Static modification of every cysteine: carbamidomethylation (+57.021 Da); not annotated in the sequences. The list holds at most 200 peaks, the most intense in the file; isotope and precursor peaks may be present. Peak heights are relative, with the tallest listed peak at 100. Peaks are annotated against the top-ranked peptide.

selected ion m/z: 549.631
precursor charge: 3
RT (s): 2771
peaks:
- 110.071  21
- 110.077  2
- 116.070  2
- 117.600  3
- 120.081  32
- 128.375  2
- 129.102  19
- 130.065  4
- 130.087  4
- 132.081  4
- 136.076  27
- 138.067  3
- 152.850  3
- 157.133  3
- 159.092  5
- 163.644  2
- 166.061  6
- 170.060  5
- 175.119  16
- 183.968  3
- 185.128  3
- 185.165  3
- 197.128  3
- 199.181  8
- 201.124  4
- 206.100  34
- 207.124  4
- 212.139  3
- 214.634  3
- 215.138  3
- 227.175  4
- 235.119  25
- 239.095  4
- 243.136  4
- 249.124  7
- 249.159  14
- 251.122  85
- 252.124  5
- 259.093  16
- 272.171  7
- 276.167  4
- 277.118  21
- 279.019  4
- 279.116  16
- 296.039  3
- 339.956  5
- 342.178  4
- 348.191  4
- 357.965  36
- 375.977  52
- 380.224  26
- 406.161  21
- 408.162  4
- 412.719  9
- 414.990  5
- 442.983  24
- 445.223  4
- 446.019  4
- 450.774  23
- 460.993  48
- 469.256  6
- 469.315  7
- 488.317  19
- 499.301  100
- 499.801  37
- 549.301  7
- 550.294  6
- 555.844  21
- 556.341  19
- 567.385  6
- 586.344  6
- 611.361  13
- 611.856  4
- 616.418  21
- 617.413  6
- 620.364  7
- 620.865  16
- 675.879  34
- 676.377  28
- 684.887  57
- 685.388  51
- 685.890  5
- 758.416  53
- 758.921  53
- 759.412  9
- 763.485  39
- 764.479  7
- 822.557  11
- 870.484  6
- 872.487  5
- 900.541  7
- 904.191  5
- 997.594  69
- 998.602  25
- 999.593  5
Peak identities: 175.119 y1 +R, 276.167 y2 +T, 488.317 y4 +LV, 616.418 y5 +K, 763.485 y6 +F, 900.541 y7 +H, 450.774 y7++, 997.594 y8 +P, 499.301 y8++, 555.844 y9++ +L, 620.364 y10++ +E, 684.887 y11++ +E, 758.416 y12++ +F, 279.116 b2 +MF, 408.162 b3 +E, 611.361 y10-H2O++, 675.879 y11-H2O++, 251.122 a2, 201.124 int(VT), 207.124 int(PH-CO), 215.138 int(EL-CO), 235.119 int(PH), 243.136 int(EL), 249.124 int(FE-CO), 259.093 int(EE), 277.118 int(FE), 406.161 int(FEE), 110.071 imm H, 120.081 imm F, 252.124 a2 iso1, 499.801 y8++ iso1, 556.341 y9++ iso1, 676.377 y11-H2O++ iso1, 685.388 y11++ iso1, 685.890 y11++ iso2, 758.921 y12++ iso1, 998.602 y8 iso1
Best hit: MFEELPHFKLVTR
Confidence in the match: 99%
Modified residues: none; Monoisotopic mass: 1645.8650 Da; Backbone bonds with an ion: 11 of 12; From protein: Chordin-like protein 1 (CHRDL1, Q9BU40); Location: 398-410; Organism: Homo sapiens; Order not fixed by the main ion series: L10-V11

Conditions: Species of origin: Homo sapiens. Proteolytic enzyme: trypsin. Acquired with HCD fragmentation.